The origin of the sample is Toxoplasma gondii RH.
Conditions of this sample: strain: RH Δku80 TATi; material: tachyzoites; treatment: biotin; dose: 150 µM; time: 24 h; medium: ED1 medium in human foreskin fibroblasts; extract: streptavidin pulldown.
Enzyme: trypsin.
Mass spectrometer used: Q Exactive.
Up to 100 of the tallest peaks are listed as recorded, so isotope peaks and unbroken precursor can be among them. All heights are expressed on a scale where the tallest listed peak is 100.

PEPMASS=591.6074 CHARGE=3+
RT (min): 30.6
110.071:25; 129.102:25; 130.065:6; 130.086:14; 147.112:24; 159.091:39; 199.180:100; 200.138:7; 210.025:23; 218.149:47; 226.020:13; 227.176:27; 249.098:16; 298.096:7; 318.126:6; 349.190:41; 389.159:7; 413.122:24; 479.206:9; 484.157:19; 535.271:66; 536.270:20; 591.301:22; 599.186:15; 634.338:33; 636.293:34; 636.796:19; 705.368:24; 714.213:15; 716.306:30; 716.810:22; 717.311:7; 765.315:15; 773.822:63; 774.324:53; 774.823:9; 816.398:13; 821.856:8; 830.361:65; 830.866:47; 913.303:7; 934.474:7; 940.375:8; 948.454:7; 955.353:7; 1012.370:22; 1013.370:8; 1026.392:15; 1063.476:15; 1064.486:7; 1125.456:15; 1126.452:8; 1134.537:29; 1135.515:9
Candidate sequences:
1. ILDC[Carbamidomethyl]HADDQAVWMAK (very high)
PTMs: carbamidomethylation on C4; Species: Toxoplasma gondii; Measured neutral mass: 1771.800 Da
Interpreted peaks: 147.112 is y(1), 218.149 is y(2), 349.190 is y(3), 535.271 is y(4), 634.338 is y(5), 705.368 is y(6), 948.454 is y(8), 1063.476 is y(9), 1134.537 is y(10), 636.293 is y(11) 2+, 716.306 is y(12) 2+, 773.822 is y(13) 2+, 830.361 is y(14) 2+, 227.176 is b(2), 940.375 is b(8), 129.102 is y(1)-H2O, 130.086 is y(1)-NH3, 200.138 is y(2)-H2O, 816.398 is y(7)-NH3, 765.315 is y(13)-NH3 2+, 821.856 is y(14)-NH3 2+, 199.180 is a(2), 298.096 is int. C[Carbamidomethyl]H, 318.126 is int. WM, 413.122 is int. DC[Carbamidomethyl]H, 484.157 is int. DC[Carbamidomethyl]HA, 110.071 is Imm-H, 159.091 is Imm-W, 536.270 is y(4) isotope, 636.796 is y(11) 2+ isotope, 716.810 is y(12) 2+ isotope, 717.311 is y(12) 2+ 2nd isotope, 774.324 is y(13) 2+ isotope, 774.823 is y(13) 2+ 2nd isotope, 830.866 is y(14) 2+ isotope, 1064.486 is y(9) isotope